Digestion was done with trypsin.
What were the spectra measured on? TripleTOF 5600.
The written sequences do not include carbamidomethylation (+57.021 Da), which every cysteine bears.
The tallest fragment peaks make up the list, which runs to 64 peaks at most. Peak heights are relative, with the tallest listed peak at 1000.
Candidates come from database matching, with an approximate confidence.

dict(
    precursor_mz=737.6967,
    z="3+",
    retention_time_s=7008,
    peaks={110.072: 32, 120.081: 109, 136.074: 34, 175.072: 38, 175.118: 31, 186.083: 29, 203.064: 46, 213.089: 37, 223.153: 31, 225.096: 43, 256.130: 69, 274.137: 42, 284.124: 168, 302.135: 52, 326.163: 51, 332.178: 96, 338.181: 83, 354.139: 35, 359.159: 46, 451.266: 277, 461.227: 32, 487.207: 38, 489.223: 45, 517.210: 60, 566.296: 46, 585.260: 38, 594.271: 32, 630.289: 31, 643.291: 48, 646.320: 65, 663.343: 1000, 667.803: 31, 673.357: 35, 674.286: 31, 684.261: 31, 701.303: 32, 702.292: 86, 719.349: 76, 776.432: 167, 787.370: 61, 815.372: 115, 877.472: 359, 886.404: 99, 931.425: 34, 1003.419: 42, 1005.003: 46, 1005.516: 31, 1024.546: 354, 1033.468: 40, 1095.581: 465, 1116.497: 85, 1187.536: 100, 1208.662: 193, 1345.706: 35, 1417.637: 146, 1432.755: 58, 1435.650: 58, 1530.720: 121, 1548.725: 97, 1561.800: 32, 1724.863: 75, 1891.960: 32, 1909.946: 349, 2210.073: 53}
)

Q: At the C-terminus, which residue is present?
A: Arginine (R)

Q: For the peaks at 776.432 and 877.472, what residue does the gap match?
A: A difference of 101.040 is observed; it matches threonine (T), residue mass 101.048.

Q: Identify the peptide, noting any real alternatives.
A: DSVGQYESHIAFTLPDLYR, probability 0.99

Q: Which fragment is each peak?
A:
- y5, 663.343
- y9, 1095.581
- y7, 877.472
- y8, 1024.546
- y16, 1909.946
- y3, 451.266
- y10, 1208.662
- b3-H2O, 284.124
- y6, 776.432
- b13-H2O, 1417.637
- b14-H2O, 1530.720
- imm(F), 120.081
- b11, 1187.536
- b14, 1548.725
- y5++, 332.178
- b10, 1116.497
- y2, 338.181
- y14, 1724.863
- y5-NH3, 646.320
- y12, 1432.755
- b13, 1435.650
- b3, 302.135
- b2, 203.064
- y17++, 1005.003
- b4, 359.159
- y4, 566.296
- int SH, 225.096
- a3, 274.137
- b9, 1003.419
- a2, 175.072
- b5, 487.207
- b11-H2O++, 585.260
- y11++, 673.357
- int ESH, 354.139
- y11, 1345.706
- imm(Y), 136.074
- y16-H2O, 1891.960
- imm(H), 110.072
- b11++, 594.271
- y13, 1561.800
- b12++, 667.803
- y1, 175.118

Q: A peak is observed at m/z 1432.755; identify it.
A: m/z 1432.755 is y12: the last 12 residues (SHIAFTLPDLYR), charge 1+.